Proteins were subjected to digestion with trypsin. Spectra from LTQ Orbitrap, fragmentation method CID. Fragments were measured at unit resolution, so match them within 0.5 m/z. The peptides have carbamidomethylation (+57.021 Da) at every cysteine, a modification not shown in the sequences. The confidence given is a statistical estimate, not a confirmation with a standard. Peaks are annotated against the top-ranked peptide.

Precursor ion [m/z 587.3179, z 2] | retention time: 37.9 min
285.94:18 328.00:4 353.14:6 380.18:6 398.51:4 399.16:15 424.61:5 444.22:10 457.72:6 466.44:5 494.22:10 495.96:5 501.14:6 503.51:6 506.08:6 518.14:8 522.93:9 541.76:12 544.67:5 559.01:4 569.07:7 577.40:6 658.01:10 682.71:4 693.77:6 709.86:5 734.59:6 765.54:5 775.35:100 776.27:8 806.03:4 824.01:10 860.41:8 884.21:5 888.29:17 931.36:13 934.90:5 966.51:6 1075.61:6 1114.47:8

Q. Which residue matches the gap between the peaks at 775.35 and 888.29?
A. A gap of 112.94 fits leucine or isoleucine (L/I), residue mass 113.08.

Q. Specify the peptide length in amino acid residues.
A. The peptide is 10 residues long.

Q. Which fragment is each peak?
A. y6 775.35; y7 888.29; y8(2+) 494.22; b3 285.94; b4 399.16; b8 884.21; y6 isotope 776.27

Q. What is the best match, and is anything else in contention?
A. {"ADVLPFQLDR": "99%"}

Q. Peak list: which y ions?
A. y6, y7 and y8.

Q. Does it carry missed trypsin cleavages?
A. Zero missed sites.